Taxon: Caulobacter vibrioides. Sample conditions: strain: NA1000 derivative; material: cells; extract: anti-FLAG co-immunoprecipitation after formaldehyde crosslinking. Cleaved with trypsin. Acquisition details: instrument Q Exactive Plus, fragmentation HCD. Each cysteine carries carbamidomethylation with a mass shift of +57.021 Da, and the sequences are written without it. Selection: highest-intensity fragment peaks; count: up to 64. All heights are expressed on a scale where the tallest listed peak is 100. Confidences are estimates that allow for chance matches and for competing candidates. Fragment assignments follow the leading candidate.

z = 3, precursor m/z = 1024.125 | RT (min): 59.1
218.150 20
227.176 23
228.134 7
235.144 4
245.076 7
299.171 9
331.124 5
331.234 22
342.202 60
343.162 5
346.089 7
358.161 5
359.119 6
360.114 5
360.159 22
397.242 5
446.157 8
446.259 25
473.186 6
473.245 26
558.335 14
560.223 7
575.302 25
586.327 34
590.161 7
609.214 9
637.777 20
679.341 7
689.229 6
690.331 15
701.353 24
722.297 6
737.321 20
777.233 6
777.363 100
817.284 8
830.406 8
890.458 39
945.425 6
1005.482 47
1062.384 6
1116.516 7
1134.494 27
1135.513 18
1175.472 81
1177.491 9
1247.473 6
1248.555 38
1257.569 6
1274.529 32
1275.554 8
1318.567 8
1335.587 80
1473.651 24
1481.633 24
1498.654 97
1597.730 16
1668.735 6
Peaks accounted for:
* 218.150 = y2
* 331.234 = y3
* 446.259 = y4
* 575.302 = y5
* 690.331 = y6
* 777.363 = y7
* 890.458 = y8
* 1005.482 = y9
* 1248.555 = y11
* 1335.587 = y12
* 1498.654 = y13
* 1597.730 = y14
* 1668.735 = y15
* 227.176 = b2
* 342.202 = b3
* 473.245 = b4
* 586.327 = b5
* 701.353 = b6
* 830.406 = b7
* 945.425 = b8
* 1175.472 = b10
* 1274.529 = b11
* 1473.651 = b13
* 1116.516 = y10-H2O
* 1318.567 = y12-NH3
* 1481.633 = y13-NH3
* 558.335 = a5
* 228.134 = int. VQ
* 245.076 = int. DE
* 299.171 = int. VQA
* 331.124 = int. SNE
* 343.162 = int. DVQ
* 346.089 = int. DDD
* 358.161 = int. LDE
* 359.119 = int. NED
* 360.159 = int. LDM
* 473.186 = int. LDED
Sequence: LLDMLDEDDDVQAVYSNEDISDEDLAK
Confidence in the match: high
Elemental formula: C128H200N30O55S | Monoisotopic mass: 3069.3496 Da | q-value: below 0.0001 | Measured neutral mass: 3069.353 Da